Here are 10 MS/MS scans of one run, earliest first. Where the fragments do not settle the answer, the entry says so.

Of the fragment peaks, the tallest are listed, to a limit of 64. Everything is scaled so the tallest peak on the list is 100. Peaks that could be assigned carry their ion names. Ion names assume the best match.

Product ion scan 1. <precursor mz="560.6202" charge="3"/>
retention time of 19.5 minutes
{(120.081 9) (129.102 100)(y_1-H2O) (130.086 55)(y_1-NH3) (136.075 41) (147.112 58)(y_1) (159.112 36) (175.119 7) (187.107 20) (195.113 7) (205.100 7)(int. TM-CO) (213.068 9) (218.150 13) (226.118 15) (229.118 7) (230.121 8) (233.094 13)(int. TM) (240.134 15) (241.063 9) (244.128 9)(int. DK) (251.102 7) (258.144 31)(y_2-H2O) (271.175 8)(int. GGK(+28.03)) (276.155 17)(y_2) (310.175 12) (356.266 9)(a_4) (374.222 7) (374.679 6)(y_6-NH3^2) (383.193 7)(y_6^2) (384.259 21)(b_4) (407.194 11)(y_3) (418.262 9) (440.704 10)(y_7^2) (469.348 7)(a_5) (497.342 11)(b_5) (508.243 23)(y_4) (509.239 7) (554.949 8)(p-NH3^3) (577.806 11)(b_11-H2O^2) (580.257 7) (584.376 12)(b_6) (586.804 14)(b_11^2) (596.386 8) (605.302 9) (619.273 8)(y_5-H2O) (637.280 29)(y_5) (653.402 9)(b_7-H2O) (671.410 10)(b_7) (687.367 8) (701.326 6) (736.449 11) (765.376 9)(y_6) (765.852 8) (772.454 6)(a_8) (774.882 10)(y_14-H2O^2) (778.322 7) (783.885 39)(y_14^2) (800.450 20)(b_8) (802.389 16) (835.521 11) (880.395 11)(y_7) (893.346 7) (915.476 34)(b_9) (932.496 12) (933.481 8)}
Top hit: LGGK(+28.03)LSSEDKETMEK, 85% / another sequence or form, 15%
Modified residues: dimethylation on K4; Formula: C70H122N18O27S; Species: Mus musculus; Precursor neutral mass: 1678.839 Da

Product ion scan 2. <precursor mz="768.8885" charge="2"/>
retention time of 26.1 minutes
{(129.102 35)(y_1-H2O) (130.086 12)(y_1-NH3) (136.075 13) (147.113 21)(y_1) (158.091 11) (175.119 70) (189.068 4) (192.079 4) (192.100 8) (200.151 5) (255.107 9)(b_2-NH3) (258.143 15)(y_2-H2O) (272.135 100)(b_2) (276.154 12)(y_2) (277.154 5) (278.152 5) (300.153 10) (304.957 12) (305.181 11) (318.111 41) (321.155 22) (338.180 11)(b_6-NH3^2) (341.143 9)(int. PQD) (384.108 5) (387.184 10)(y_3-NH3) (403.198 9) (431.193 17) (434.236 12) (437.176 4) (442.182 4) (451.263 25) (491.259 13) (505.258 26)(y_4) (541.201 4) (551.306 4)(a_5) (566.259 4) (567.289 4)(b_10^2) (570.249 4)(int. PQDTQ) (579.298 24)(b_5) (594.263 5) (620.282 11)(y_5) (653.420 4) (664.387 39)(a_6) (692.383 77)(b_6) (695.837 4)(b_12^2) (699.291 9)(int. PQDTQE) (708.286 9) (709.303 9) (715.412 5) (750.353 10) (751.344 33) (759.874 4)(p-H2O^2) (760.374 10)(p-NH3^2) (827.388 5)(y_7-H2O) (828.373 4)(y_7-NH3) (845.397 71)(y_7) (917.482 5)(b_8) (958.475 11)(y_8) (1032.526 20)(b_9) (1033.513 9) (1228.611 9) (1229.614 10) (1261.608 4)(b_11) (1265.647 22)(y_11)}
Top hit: RN(+0.98)GLHLPQDTQEK, 90%
Modified residues: deamidation on N2; Formula: C64H105N21O23; Species: Mus musculus; Precursor neutral mass: 1535.762 Da

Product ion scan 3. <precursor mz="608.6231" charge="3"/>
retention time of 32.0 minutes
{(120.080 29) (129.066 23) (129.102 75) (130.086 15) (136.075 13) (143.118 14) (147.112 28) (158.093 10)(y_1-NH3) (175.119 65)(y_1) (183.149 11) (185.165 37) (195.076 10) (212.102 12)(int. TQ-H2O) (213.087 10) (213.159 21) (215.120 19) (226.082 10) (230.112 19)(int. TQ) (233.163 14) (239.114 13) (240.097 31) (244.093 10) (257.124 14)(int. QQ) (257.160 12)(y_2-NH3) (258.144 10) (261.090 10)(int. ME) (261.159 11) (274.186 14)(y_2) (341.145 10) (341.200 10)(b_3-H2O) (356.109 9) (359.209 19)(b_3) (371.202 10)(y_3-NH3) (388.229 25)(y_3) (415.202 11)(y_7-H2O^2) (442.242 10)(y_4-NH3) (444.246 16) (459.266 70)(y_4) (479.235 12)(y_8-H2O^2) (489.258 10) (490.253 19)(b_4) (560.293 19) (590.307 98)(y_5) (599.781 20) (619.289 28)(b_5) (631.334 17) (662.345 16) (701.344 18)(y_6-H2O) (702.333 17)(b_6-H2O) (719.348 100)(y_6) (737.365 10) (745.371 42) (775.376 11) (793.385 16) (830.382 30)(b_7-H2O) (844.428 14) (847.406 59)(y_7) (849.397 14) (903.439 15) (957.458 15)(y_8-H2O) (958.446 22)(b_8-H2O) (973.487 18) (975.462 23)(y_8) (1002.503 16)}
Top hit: KVMMETQQQEMANVR selected as M+1, 99%
Modified residues: none; Formula: C73H127N23O25S3; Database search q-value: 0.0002; Species: Mus musculus; Precursor neutral mass: 1822.847 Da (M+1 peak)

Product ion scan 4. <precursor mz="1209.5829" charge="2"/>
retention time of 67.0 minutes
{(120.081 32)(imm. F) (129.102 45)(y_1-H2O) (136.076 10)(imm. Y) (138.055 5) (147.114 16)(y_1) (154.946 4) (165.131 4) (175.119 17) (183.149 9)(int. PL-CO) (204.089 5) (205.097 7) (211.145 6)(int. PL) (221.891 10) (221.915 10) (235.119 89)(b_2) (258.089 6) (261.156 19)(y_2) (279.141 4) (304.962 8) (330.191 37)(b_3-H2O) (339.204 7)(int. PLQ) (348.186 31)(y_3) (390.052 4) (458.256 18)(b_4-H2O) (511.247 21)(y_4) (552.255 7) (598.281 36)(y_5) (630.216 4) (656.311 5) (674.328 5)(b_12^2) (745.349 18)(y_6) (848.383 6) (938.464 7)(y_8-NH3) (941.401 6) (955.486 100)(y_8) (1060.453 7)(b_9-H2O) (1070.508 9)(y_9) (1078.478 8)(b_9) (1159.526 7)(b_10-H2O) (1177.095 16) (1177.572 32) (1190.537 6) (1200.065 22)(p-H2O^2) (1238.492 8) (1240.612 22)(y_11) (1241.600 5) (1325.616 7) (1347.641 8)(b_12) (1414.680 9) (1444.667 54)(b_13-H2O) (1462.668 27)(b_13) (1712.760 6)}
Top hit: HPLQSEEQEVGIDPLFSYSNK selected as M+1, 99%
Modified residues: none; Formula: C107H161N27O37; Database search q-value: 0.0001; Precursor neutral mass: 2417.151 Da (M+1 peak)

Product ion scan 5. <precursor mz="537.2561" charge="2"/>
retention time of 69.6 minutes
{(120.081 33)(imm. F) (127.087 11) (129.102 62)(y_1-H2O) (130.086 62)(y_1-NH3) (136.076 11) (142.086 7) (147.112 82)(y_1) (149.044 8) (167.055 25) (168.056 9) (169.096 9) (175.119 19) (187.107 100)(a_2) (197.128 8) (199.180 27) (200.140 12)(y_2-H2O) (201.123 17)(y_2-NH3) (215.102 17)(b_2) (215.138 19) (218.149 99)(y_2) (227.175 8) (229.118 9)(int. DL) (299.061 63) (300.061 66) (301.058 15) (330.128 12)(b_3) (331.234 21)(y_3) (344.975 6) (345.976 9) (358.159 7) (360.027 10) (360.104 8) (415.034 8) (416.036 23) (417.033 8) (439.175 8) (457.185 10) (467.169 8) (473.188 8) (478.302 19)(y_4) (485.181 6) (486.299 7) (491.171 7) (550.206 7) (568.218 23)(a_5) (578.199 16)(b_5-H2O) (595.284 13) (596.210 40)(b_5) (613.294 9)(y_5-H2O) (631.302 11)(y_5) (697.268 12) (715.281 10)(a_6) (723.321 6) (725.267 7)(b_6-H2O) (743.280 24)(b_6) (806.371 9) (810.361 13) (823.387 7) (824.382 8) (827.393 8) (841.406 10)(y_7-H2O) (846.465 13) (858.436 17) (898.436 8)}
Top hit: DVDLEFLAK, carrying an aluminium ion in place of three protons (+23.958 Da) at an undetermined site, 90%
Species: Mus musculus; Precursor neutral mass: 1072.498 Da

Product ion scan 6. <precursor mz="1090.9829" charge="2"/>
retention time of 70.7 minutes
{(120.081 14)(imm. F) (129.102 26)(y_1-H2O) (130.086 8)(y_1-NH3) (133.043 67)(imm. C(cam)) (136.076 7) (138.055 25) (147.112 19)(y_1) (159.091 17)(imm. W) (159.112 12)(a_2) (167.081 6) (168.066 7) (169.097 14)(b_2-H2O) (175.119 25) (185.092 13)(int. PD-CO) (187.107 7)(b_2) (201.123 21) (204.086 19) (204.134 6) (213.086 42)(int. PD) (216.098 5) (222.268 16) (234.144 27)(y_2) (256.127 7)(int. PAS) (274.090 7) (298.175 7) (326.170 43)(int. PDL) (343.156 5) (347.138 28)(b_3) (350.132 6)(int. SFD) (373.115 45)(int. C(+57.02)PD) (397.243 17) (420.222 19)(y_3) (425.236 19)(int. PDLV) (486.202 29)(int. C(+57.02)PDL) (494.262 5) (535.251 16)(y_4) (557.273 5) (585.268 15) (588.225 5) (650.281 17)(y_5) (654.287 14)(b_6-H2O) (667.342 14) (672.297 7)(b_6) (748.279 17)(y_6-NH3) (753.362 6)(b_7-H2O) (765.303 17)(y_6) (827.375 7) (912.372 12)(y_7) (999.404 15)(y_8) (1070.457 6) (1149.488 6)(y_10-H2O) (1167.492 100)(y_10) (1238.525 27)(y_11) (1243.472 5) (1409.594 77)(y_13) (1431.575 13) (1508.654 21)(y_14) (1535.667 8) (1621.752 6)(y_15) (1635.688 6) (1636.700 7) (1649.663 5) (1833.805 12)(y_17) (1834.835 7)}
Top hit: SVC(+57.02)PDLVGNAPASFDDDWSK selected as M+1, 99%
Modified residues: carbamidomethylation on C3; Formula: C94H138N24O34S; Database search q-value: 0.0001; Species: Mus musculus; Precursor neutral mass: 2179.951 Da (M+1 peak)

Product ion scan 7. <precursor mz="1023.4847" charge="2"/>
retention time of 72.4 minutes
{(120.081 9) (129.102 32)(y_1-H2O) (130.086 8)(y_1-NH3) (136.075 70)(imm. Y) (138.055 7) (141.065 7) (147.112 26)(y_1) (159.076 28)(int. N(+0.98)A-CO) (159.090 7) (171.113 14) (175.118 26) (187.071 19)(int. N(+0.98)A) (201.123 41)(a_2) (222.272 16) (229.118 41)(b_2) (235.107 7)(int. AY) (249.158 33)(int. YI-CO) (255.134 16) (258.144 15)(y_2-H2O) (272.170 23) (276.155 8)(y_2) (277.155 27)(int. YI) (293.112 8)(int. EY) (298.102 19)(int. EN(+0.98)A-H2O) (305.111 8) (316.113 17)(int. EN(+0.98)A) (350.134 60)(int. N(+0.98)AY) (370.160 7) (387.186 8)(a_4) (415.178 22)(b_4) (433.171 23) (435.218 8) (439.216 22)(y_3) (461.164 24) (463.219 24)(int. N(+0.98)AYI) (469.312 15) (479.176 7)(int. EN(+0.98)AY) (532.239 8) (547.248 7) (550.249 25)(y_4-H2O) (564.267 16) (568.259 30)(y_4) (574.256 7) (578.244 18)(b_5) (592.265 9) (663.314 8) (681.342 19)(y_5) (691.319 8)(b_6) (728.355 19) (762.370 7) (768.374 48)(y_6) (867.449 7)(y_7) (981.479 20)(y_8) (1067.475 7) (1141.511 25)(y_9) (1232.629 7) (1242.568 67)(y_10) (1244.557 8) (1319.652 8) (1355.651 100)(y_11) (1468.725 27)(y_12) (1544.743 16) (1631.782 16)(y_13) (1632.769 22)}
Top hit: VEN(+0.98)AYILTC(+57.02)NVSLEYEK, 98%
Modified residues: deamidation on N3 and carbamidomethylation on C9; Formula: C90H140N20O32S; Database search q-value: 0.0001; Species: Mus musculus; Precursor neutral mass: 2044.955 Da

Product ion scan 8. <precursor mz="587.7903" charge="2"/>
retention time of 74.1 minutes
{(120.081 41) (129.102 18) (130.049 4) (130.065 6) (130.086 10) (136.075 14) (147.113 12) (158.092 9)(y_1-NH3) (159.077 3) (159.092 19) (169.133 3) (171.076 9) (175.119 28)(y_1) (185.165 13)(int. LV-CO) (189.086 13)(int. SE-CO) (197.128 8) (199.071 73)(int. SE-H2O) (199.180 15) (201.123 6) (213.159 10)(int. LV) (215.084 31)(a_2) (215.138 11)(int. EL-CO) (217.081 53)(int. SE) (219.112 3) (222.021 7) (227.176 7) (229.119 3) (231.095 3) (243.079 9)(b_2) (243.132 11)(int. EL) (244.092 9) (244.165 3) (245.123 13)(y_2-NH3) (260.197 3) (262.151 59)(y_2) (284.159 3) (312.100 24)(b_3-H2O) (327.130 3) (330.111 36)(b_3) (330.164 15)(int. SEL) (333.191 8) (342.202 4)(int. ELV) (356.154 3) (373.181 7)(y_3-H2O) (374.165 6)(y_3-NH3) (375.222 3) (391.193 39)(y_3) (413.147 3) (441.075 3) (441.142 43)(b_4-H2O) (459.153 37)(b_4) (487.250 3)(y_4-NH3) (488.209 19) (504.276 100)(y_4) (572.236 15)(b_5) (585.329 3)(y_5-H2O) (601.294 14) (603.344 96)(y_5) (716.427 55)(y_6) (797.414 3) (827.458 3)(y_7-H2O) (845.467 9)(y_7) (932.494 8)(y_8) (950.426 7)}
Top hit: C(+39.99)VSELVIESR, 75% / another sequence or form, 25%
Precursor neutral mass: 1173.566 Da

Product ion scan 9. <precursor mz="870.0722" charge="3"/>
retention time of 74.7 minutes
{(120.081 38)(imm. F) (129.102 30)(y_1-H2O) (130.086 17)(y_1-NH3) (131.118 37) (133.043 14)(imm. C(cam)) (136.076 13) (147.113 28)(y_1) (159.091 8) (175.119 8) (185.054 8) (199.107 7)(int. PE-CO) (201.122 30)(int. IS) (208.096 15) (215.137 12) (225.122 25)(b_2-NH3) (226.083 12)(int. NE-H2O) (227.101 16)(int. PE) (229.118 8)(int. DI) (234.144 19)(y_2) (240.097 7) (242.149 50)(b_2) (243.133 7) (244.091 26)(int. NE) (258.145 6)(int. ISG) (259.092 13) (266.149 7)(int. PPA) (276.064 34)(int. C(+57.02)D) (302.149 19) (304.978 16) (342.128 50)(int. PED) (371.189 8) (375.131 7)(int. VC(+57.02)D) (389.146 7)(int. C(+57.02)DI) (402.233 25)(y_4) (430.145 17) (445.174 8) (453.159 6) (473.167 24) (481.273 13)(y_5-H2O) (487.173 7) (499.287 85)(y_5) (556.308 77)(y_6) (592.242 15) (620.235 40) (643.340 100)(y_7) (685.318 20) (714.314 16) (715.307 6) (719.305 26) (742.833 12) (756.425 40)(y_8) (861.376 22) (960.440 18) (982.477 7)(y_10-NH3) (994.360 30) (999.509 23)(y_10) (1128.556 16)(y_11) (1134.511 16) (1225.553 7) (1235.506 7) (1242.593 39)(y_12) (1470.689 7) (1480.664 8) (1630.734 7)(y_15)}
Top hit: IQPEDM(+15.99)FVC(+57.02)DINEQDISGPPASK selected as M+2, 90%
Modified residues: oxidation on M6 and carbamidomethylation on C9; Formula: C110H172N28O41S2; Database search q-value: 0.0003; Species: Mus musculus; Precursor neutral mass: 2607.195 Da (M+2 peak)

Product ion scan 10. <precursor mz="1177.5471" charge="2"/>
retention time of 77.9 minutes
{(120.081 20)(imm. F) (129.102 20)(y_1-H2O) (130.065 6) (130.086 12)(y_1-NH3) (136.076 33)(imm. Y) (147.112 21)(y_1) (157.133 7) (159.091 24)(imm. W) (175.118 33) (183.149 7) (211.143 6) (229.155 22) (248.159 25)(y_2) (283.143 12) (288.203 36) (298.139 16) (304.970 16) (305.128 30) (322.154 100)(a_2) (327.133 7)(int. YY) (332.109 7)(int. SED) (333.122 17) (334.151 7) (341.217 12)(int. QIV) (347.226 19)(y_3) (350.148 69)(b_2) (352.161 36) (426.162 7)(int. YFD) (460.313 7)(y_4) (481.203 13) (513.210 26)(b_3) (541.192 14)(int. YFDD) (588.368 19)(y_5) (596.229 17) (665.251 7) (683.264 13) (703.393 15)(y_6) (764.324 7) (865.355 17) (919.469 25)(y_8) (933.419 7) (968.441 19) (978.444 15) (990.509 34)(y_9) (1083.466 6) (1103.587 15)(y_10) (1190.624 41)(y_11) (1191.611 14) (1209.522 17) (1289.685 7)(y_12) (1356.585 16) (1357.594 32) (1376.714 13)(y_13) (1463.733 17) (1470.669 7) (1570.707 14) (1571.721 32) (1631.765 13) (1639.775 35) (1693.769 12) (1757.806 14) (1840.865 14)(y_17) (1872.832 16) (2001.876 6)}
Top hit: WYYFDDSSVSLASEDQIVTK selected as M+1, 99%
Modified residues: none; Formula: C107H153N23O37; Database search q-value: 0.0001; Species: Mus musculus; Precursor neutral mass: 2353.080 Da (M+1 peak)

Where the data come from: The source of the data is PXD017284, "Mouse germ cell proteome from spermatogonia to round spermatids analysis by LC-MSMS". The sample was obtained from Mus musculus. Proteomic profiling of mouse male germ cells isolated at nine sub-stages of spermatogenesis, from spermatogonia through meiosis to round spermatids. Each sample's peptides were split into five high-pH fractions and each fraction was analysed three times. Recorded for this sample: material: male germ cells; time: round spermatids; fraction: fraction 1. Proteins were subjected to digestion with trypsin. Instrument = Q Exactive HF; fragmentation = HCD.